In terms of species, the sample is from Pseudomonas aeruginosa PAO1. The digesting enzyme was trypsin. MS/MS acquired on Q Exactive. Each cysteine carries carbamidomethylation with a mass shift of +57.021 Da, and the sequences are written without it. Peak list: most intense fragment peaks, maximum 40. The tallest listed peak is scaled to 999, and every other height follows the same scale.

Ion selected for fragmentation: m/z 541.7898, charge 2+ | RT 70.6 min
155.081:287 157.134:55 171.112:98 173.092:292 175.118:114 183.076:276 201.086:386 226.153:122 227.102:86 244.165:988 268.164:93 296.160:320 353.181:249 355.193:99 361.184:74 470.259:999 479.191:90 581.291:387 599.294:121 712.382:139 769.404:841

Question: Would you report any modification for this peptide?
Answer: Negative.

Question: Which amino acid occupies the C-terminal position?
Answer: The residue is lysine (K).

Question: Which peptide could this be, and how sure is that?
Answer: EALGLEPEPK [0.99]

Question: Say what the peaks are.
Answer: [(171.112, "internal-LG"), (173.092, "a2"), (183.076, "b2-H2O"), (201.086, "b2"), (226.153, "y2-H2O"), (227.102, "internal-EP"), (244.165, "y2"), (296.160, "b3-H2O"), (353.181, "b4-H2O"), (355.193, "y3-H2O"), (470.259, "y4"), (581.291, "y5-H2O"), (599.294, "y5"), (712.382, "y6"), (769.404, "y7")]

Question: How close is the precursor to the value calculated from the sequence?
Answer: m/z calculated: 541.7900. Resulting error: -0.5 ppm.